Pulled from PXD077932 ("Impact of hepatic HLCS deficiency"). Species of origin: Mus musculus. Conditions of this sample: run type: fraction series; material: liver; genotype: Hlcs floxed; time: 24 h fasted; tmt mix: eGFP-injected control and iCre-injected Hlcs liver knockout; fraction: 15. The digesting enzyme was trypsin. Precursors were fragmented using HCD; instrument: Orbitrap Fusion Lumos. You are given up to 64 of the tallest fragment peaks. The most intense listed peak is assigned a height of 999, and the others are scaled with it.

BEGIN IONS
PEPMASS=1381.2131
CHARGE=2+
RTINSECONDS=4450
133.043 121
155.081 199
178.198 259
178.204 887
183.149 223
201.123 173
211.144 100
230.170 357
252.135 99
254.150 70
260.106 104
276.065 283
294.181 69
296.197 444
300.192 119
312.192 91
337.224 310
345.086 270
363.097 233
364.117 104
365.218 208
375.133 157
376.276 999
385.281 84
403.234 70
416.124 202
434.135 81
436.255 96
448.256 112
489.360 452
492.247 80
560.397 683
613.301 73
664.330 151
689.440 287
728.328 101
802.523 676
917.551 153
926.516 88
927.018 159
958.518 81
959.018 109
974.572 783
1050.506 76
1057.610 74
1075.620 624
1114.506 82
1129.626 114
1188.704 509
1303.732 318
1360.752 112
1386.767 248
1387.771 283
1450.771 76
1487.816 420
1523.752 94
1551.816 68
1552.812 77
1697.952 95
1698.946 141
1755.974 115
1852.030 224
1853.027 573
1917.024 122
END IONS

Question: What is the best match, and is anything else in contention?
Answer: LSLVC[Carbamidomethyl]DSAPGPITM[Oxidation]DLTGDLEALK[TMT6plex], secure

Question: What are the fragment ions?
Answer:
133.04	imm(C(cam))
155.08	PG internal
183.15	PI-CO internal
201.12	b2
211.14	PI internal
230.17	whole tag
252.14	PGP internal
260.11	VC[Carbamidomethyl] internal
276.07	C[Carbamidomethyl]D internal
294.18	PIT-H2O internal
296.20	b3-H2O
300.19	SLV internal
312.19	PIT internal
345.09	C[Carbamidomethyl]DS-H2O internal
363.10	C[Carbamidomethyl]DS internal
364.12	TM[Oxidation]D internal
365.22	PGPI internal
375.13	VC[Carbamidomethyl]D internal
376.28	y1
434.14	C[Carbamidomethyl]DSA internal
489.36	y2
560.40	y3
613.30	PGPITM[Oxidation] internal
689.44	y4
802.52	y5
917.55	y6
926.52	y16-CH4SO++
927.02	y16-CH4SO++ isotope
958.52	y16++
959.02	y16++ isotope
974.57	y7
1057.61	y8-H2O
1075.62	y8
1188.70	y9
1303.73	y10
1386.77	y11-CH4SO
1387.77	y11-CH4SO isotope
1450.77	y11
1487.82	y12-CH4SO
1551.82	y12
1552.81	y12 isotope
1697.95	y14-CH4SO
1698.95	y14-CH4SO isotope
1852.03	y16-CH4SO

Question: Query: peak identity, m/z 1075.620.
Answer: Identity of m/z 1075.620: y8 - the last 8 residues (TGDLEALK), charge 1+.

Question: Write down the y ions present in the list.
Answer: y1, y2, y3, y4, y5, y6, y7, y8, y9, y10, y11, y12 and y16.

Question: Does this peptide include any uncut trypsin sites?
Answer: The peptide contains none.